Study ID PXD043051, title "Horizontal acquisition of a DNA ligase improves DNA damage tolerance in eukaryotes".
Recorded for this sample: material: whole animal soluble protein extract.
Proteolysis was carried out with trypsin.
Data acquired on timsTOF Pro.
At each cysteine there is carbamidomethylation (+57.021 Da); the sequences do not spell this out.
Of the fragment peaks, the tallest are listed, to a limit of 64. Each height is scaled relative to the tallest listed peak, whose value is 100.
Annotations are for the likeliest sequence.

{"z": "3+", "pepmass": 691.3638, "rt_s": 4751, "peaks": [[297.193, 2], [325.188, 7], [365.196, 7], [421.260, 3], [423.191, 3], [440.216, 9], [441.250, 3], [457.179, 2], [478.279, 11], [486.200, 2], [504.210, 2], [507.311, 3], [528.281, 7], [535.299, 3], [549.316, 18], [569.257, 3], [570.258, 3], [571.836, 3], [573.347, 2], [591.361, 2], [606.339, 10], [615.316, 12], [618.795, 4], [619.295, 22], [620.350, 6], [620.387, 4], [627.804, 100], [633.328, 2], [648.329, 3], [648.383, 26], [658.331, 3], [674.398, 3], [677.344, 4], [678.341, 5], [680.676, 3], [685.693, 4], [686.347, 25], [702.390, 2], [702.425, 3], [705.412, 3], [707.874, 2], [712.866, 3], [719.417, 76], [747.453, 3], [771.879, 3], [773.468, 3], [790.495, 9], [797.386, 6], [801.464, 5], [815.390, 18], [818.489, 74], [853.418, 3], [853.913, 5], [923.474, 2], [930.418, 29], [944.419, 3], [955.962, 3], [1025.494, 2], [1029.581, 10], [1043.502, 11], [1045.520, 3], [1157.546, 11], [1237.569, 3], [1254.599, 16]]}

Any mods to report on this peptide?
No, none.

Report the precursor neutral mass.
With 1.00728 as the proton mass, (m/z − 1.00728) × 3 = 2071.070 Da.

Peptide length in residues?
19 residues long.

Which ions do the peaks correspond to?
441.250 [y3 +FFK] | 528.281 [y4 +S] | 615.316 [y5 +S] | 686.347 [y6 +A] | 815.390 [y7 +E] | 930.418 [y8 +D] | 1043.502 [y9 +L] | 1157.546 [y10 +N] | 1254.599 [y11 +P] | 627.804 [y11++] | 677.344 [y12++ +V] | 712.866 [y13++ +A] | 365.196 [b3 +LNH] | 478.279 [b4 +L] | 549.316 [b5 +A] | 648.383 [b6 +V] | 719.417 [b7 +A] | 818.489 [b8 +V] | 1029.581 [b10 +PN] | 571.836 [b11++ +L] | 797.386 [y7-H2O] | 1025.494 [y9-H2O] | 1237.569 [y11-NH3] | 618.795 [y11-H2O++] | 619.295 [y11-NH3++] | 702.390 [b7-NH3] | 801.464 [b8-NH3] | 620.350 [b12-H2O++] | 620.387 [a6] | 790.495 [a8] | 685.693 [precursor-NH3+++] | 325.188 [PNL internal] | 440.216 [PNLD internal] | 569.257 [PNLDE internal]

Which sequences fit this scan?
LNHLAVAVPNLDEASSFFK
Assignment confidence: confident, 99%

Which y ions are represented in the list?
y3, y4, y5, y6, y7, y8, y9, y10, y11, y12 and y13.

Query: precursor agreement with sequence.
The theoretical value, m/z 691.3652, yields a relative error of -2.1 ppm.

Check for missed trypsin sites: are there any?
It has none.